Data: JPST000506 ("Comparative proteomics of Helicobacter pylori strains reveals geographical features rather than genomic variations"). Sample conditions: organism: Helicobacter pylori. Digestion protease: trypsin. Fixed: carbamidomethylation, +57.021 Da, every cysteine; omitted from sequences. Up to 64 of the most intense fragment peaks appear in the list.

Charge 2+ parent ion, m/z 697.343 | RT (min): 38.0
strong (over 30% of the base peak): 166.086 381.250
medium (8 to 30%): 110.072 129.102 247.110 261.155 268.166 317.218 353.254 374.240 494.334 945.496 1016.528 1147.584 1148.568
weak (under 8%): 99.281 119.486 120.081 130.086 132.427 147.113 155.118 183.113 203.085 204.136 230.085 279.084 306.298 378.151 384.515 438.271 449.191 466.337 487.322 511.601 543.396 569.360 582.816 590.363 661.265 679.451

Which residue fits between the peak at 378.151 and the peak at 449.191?
Gap: 71.040 | Match: alanine (A) | Residue mass: 71.037

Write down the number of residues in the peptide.
12 amino acid residues.

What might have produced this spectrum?
VM(+15.99)MASNEQIINK (0.99)

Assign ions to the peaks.
y1+: 147.113
y2+: 261.155
y3+: 374.240
y4+: 487.322
y8+: 945.496
y9+: 1016.528
y10+: 1147.584
b2+: 247.110
b3+: 378.151
b4+: 449.191
y1-H2O+: 129.102
y1-NH3+: 130.086
b2-CH4SO+: 183.113